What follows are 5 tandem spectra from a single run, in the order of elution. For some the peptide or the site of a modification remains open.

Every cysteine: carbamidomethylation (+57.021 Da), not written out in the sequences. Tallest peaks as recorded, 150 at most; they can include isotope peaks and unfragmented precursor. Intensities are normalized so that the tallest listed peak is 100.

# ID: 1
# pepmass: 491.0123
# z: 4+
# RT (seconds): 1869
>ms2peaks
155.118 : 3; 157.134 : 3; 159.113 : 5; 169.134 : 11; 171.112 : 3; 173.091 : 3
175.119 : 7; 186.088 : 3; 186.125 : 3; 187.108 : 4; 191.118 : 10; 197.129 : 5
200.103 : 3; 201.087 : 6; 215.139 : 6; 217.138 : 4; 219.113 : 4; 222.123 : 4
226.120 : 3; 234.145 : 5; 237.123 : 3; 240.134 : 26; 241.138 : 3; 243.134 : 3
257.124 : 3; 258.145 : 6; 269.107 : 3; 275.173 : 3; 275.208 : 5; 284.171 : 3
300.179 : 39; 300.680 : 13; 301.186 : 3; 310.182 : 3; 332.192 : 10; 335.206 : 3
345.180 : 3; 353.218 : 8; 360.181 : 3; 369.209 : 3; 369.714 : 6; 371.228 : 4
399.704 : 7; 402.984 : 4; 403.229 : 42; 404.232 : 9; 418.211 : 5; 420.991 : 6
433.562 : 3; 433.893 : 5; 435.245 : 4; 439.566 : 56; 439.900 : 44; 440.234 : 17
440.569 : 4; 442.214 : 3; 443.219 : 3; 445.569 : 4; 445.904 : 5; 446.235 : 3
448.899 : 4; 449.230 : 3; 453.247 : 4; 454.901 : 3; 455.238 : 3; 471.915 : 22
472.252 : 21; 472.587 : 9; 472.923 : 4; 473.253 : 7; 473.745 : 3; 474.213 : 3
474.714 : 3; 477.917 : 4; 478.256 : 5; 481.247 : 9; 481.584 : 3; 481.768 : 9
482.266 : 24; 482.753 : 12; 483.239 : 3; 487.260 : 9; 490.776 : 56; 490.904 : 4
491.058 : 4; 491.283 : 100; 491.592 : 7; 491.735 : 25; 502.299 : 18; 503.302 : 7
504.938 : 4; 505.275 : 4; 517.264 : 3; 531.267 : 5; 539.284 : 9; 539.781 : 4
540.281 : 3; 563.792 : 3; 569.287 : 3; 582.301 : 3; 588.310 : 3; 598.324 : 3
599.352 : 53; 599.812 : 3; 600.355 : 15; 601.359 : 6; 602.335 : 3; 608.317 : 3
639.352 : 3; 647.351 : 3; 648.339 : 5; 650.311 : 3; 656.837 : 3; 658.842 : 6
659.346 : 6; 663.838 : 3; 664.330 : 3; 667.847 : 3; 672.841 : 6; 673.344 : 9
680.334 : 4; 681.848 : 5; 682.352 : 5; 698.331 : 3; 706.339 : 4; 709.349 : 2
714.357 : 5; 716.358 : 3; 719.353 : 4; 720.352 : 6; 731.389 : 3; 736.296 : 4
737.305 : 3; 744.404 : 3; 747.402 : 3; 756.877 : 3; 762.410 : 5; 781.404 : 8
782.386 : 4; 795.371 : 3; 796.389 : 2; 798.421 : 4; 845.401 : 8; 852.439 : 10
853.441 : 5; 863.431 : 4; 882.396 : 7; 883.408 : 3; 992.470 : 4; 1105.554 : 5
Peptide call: no reliable match

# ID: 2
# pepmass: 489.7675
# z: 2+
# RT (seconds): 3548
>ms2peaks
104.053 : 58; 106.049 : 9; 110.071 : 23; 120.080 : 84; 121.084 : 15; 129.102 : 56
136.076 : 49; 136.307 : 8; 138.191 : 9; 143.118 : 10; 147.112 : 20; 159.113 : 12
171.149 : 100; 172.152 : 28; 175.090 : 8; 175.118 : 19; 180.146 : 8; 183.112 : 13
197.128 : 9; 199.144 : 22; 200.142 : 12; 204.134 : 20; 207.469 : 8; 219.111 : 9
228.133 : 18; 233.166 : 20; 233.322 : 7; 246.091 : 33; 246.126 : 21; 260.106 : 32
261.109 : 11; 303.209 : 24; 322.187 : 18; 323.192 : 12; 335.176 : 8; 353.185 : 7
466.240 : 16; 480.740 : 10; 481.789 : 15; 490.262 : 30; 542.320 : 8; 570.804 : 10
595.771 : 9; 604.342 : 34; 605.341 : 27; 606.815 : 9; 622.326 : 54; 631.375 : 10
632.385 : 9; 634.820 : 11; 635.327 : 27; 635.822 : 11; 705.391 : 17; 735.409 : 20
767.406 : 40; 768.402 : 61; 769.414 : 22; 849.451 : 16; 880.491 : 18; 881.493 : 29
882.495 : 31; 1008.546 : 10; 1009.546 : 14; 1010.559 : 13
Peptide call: KDLDGFRK
How sure: possible
Annotation:
immonium F	120.080
immonium F+i	121.084
y1-H2O	129.102
y1	147.112
y2	303.209
y5	622.326
y6	735.409

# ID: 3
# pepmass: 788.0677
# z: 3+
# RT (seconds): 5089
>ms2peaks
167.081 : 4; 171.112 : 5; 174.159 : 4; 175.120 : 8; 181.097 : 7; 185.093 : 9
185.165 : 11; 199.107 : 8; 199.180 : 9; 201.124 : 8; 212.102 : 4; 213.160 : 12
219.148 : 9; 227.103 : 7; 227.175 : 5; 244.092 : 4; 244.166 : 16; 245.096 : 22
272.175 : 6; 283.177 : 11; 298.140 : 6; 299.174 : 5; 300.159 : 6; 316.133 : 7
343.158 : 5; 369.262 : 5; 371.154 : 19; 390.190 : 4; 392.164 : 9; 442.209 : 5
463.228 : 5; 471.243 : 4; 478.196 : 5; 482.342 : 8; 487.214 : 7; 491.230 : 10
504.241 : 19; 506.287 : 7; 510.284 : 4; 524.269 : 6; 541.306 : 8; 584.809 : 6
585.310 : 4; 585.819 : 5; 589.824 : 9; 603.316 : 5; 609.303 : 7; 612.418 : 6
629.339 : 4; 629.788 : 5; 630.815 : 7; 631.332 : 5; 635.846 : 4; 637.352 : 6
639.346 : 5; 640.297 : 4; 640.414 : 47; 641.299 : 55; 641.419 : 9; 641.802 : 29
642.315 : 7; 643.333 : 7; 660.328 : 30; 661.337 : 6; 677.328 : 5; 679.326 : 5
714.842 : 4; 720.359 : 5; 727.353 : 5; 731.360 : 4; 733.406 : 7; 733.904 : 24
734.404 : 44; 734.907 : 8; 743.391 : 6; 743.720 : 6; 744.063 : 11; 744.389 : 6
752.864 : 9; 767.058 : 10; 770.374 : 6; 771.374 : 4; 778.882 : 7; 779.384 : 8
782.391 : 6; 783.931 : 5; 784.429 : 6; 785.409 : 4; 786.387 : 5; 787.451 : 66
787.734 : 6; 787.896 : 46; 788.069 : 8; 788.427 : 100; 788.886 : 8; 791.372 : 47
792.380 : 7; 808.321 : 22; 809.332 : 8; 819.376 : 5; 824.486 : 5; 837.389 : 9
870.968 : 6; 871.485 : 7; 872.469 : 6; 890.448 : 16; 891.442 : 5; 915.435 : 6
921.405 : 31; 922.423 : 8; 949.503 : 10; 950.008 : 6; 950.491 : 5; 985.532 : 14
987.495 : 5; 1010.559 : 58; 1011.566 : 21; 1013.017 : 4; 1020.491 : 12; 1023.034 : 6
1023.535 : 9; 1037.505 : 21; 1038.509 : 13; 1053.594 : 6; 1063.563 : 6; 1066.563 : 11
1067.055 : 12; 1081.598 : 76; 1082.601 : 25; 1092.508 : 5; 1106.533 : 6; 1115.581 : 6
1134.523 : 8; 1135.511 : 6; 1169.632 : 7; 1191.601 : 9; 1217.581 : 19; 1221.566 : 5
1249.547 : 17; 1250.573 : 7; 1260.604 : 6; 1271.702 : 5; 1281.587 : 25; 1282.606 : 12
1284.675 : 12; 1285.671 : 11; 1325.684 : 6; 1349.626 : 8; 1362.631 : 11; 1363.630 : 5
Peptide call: RVIISAPSADAPM(ox)FVMGVNQDK
How sure: confident
Monoisotopic mass: 2361.1821 Da | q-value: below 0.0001
Annotation:
internal APM(ox)	316.133
internal SAPS	343.158
b3	369.262
internal PSAD	371.154
y3	390.190
internal PM(ox)F	392.164
b4	482.342
y4-NH3	487.214
internal PM(ox)FV	491.230
y4	504.241
b11(2+)	541.306
b12(2+)	589.824
y5	603.316
y11-CH4SO(2+)	609.303
a6	612.418
b6	640.414
y11(2+)	641.299
b6+i	641.419
y11(2+)+i	641.802
y6-H2O	642.315
y6	660.328
y6+i	661.337
precursor-NH3(3+)	782.391
precursor(3+)	788.069
y7	791.372
y7+i	792.380
b8	824.486
y8	890.448
b10	1010.559
b10+i	1011.566
y9-NH3	1020.491
y9	1037.505
y9+i	1038.509
a11	1053.594
b11	1081.598
b11+i	1082.601
y11	1281.587
b13	1325.684

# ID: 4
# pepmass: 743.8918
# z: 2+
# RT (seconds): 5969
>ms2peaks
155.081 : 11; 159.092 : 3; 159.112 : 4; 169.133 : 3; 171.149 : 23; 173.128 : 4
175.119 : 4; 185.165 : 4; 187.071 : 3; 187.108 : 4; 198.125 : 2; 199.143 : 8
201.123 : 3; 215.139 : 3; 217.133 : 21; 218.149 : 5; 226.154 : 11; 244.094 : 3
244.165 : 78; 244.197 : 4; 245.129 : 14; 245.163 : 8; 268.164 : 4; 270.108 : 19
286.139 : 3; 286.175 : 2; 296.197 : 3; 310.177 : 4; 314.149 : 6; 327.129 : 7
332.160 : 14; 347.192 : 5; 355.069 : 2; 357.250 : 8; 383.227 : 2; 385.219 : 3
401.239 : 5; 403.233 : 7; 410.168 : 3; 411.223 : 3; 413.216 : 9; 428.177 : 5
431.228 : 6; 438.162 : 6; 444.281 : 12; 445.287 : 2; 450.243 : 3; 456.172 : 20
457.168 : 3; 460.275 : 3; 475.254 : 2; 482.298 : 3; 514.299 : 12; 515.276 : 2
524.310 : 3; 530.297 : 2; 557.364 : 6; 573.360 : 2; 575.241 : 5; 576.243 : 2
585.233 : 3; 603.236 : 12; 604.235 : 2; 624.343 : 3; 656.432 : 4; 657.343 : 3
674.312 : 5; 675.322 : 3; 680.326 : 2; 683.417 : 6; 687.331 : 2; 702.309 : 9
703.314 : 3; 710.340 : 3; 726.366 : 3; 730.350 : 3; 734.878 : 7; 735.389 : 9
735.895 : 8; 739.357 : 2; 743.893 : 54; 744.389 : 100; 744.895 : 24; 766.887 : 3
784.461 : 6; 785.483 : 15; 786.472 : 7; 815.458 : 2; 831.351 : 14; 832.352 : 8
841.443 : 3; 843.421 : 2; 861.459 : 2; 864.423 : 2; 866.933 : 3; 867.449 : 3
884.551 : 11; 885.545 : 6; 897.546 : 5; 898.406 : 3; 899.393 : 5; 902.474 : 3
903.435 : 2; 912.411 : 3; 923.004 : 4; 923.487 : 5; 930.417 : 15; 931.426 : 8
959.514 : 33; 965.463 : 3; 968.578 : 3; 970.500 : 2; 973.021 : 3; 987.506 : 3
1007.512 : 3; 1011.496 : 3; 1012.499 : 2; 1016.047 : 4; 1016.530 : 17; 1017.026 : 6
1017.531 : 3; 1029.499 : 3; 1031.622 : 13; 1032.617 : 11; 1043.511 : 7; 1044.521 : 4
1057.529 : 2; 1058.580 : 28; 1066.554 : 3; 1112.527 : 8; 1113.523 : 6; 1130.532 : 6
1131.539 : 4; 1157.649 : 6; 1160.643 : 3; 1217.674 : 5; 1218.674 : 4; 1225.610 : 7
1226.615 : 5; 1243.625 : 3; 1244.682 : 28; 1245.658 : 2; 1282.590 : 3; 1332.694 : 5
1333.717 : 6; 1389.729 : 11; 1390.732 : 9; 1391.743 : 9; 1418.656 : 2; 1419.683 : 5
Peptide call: PGDGEFVEVISLPK
How sure: probable
Monoisotopic mass: 1485.7715 Da
Annotation:
b2	155.081
internal IS-CO	173.128
internal GE	187.071
internal IS	201.123
y2-H2O	226.154
y2	244.165
b3	270.108
b4	327.129
y3	357.250
a5	428.177
b5-H2O	438.162
y4	444.281
y4+i	445.287
b5	456.172
internal FVEV	475.254
y5	557.364
a6	575.241
a6+i	576.243
b6-H2O	585.233
b6	603.236
b6+i	604.235
y6	656.432
a7	674.312
b7	702.309
b7+i	703.314
precursor-H2O(2+)	734.878
precursor-NH3(2+)	735.389
precursor-NH3(2+)+i	735.895
precursor(2+)	743.893
y7	785.483
b8	831.351
b8+i	832.352
y8	884.551
b9-H2O	912.411
b9	930.417
b9+i	931.426
y9	1031.622
y9+i	1032.617
b10	1043.511
b10+i	1044.521
b11-H2O	1112.527
b11-H2O+i	1113.523
b11	1130.532
b11+i	1131.539
y10	1160.643
y11	1217.674
y11+i	1218.674
b12-H2O	1225.610
b12-H2O+i	1226.615
b12	1243.625
y12	1332.694
y13	1389.729
y13+i	1390.732
y13+2i	1391.743

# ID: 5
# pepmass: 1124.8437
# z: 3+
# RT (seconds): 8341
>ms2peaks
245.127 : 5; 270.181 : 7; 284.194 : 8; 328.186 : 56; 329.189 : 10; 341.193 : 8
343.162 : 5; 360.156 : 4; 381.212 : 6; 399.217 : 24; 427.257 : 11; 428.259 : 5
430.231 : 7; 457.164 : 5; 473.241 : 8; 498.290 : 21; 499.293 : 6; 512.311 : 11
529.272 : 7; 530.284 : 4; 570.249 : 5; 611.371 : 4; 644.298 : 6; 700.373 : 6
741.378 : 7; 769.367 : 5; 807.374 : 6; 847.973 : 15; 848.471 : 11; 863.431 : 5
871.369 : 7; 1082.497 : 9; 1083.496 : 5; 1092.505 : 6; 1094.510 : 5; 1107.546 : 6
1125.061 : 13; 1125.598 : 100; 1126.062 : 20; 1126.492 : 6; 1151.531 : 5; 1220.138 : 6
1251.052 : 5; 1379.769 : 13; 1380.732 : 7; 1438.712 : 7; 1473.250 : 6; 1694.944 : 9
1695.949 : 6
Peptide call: VDIVAINDPFIDLNYMFYM(ox)FQYDSTHGK
How sure: possible
Alternative assignments: VDIVAINDPFIDLNYM(ox)FYMFQYDSTHGK (possible)
Localization is not certain.
Taxon: Cricetulus griseus
Annotation for the first candidate:
internal IVA	284.194
b3	328.186
b3+i	329.189
y3	341.193
internal IND	343.162
internal DPF	360.156
b4	427.257
b4+i	428.259
internal DPFI	473.241
b5	498.290
b5+i	499.293
y5	529.272
b6	611.371
y6	644.298
y7	807.374
y9	1082.497
y9+i	1083.496

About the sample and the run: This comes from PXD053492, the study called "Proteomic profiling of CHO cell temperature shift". The sample was obtained from Cricetulus griseus. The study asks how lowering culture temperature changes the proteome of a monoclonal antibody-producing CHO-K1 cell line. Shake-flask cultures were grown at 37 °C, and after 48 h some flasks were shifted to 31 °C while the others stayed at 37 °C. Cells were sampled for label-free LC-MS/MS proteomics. Sample conditions: strain: CHO-K1 (monoclonal antibody producing); material: cells; medium: SFM-II; treatment: 37 °C (no shift). The protein sample was treated with trypsin for digestion. Acquired on Orbitrap Eclipse with HCD.